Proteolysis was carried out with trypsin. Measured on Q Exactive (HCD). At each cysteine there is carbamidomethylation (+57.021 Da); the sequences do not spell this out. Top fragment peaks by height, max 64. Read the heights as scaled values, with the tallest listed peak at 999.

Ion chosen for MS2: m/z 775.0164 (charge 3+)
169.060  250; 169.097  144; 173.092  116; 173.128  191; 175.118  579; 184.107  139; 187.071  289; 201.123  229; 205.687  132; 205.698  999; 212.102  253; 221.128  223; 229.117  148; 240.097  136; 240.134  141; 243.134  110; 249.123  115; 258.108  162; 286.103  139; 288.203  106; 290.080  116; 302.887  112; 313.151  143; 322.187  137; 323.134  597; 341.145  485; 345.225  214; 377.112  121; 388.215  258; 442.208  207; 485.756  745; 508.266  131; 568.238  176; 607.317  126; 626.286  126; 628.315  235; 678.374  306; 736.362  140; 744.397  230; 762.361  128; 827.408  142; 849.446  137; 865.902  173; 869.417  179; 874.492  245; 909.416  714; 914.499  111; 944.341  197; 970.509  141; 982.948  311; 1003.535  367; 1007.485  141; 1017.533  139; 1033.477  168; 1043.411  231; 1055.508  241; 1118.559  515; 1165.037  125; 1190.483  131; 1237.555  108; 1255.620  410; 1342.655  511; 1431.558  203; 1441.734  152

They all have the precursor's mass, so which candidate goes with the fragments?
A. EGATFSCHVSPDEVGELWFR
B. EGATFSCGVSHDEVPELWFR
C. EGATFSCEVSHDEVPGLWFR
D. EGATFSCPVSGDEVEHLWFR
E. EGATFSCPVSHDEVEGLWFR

Result: C, EGATFSCEVSHDEVPGLWFR.

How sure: confident
Ion assignments:
175.12: y1
322.19: y2
508.27: y3
678.37: y5
388.22: y6 2+
874.49: y7
1003.54: y8
1118.56: y9
1255.62: y10
628.32: y10 2+
1342.66: y11
1441.73: y12
865.90: y14 2+
909.42: y15 2+
982.95: y16 2+
1033.48: y17 2+
187.07: b2
258.11: b3
169.06: b2-H2O
240.10: b3-H2O
341.15: b4-H2O
1431.56: b13-H2O
173.09: internal AT
201.12: internal EV-CO
221.13: internal TF-CO
229.12: internal EV
249.12: internal TF
290.08: internal CE
377.11: internal SCE